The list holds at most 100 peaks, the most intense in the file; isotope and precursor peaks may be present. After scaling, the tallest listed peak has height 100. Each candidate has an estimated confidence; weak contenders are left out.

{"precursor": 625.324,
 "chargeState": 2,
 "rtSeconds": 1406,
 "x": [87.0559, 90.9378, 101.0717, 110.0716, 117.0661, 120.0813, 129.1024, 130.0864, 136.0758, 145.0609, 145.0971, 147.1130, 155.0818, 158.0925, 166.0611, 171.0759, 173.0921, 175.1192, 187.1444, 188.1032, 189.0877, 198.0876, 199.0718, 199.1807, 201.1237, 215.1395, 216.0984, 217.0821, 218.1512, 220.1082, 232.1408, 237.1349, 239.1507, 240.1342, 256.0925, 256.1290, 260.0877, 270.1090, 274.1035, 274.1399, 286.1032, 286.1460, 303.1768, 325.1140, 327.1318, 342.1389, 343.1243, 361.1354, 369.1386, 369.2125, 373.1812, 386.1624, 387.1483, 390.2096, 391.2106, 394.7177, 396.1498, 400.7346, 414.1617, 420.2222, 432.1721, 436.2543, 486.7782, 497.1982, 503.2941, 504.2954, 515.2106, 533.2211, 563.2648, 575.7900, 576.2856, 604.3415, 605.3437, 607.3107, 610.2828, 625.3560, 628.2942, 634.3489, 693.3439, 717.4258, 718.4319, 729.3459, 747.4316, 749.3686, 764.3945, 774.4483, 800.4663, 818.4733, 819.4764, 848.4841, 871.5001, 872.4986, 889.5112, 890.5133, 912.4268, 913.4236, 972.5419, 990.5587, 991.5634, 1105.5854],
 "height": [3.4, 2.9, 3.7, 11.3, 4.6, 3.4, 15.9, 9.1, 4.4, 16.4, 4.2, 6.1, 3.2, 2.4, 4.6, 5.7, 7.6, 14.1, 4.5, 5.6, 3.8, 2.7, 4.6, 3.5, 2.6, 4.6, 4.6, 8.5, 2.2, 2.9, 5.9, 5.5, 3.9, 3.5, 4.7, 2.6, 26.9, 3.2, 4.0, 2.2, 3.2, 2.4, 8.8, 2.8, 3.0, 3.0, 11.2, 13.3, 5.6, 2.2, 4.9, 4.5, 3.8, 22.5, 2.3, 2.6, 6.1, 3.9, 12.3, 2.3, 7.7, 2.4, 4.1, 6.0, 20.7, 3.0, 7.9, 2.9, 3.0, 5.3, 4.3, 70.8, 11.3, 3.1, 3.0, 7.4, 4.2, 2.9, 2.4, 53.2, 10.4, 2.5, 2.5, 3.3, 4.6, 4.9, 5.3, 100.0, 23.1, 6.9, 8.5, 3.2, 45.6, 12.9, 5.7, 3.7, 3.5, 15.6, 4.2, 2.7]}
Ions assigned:
a2	117.0661
b2	145.0609
int TA-CO	145.0971
int TA-H2O	155.0818
y1-NH3	158.0925
int TA	173.0921
y1	175.1192
int TL-CO	187.1444
int N(+0.98)T-CO	189.0877
int SGA-H2O	198.0876
int N(+0.98)T-H2O	199.0718
int IS	201.1237
int TL	215.1395
int SGA	216.0984
int N(+0.98)T	217.0821
int GN(+0.98)T-H2O	256.0925
int TAT-H2O	256.1290
b3	260.0877
int GN(+0.98)T	274.1035
int TAT	274.1399
y3	303.1768
b4-H2O	343.1243
b4	361.1354
y4-NH3	373.1812
y4	390.2096
y4 13C	391.2106
y8-H2O(2+)	400.7346
b5-H2O	414.1617
b5	432.1721
y9-H2O(2+)	436.2543
y10-H2O(2+)	486.7782
y5	503.2941
y5 13C	504.2954
b6-H2O	515.2106
b6	533.2211
y6	604.3415
y6 13C	605.3437
b7-H2O	628.2942
y7	717.4258
y7 13C	718.4319
b8-H2O	729.3459
y8-H2O	800.4663
y8	818.4733
y8 13C	819.4764
y9-H2O	871.5001
y9-H2O 13C	872.4986
y9	889.5112
y9 13C	890.5133
y10-H2O	972.5419
y10	990.5587
y10 13C	991.5634
y11	1105.5854
Leading candidate: SGN(+0.98)TATLTISGAR (near certain, 99%)
Elemental formula: C50H88N16O21; Theoretical neutral mass: 1248.6310 Da; Matched intensity: 74%; Backbone bonds with an ion: 10 of 12; Measured neutral mass: 1248.633 Da; Residues whose order the peaks leave open: S1-G2, G11-A12

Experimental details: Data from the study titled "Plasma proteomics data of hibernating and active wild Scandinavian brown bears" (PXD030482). The biological material was derived from Ursus arctos arctos. Sample details: material: blood plasma (EDTA); extract: 50K MWCO filter permeate. enzyme=trypsin. Instrument = Q Exactive HF; fragmentation = HCD.